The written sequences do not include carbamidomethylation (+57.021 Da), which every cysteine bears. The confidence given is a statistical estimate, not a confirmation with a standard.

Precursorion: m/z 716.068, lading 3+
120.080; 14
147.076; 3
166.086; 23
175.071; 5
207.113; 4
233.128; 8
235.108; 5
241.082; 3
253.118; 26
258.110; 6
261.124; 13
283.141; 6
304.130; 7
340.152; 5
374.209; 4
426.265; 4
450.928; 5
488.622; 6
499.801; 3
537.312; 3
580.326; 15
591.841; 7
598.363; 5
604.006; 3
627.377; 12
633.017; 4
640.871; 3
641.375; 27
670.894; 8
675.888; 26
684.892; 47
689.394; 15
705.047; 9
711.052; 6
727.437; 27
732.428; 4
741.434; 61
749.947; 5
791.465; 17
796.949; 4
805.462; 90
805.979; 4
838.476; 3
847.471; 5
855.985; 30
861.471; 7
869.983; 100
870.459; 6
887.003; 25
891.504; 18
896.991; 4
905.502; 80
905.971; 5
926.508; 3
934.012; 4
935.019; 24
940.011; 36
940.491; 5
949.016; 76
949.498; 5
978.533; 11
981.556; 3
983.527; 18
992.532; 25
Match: PYLPGQLPPPPLYRPRWV, probability 90%
Mods: none
Calculated mass: 2145.1888 Da
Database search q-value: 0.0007
Protein: Opiorphin prepropeptide (OPRPN, Q99935)
Residues: 28-45
Organism: Homo sapiens
Neutral mass: 2145.182 Da
Labelled peaks:
| m/z | ion |
|---|---|
| 233.128 | a2+ |
| 261.124 | b2+ |
| 374.209 | b3+ |
| 640.871 | y10++ |
| 689.394 | y11++ |
| 838.476 | y14++ |
| 887.003 | y15++ |

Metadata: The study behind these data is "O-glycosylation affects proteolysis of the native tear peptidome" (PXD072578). Sample organism: Homo sapiens. Sample conditions: material: tear fluid; extract: endogenous peptides (10 kDa filtrate). Protease: none. Run on Orbitrap Eclipse, fragmented with HCD.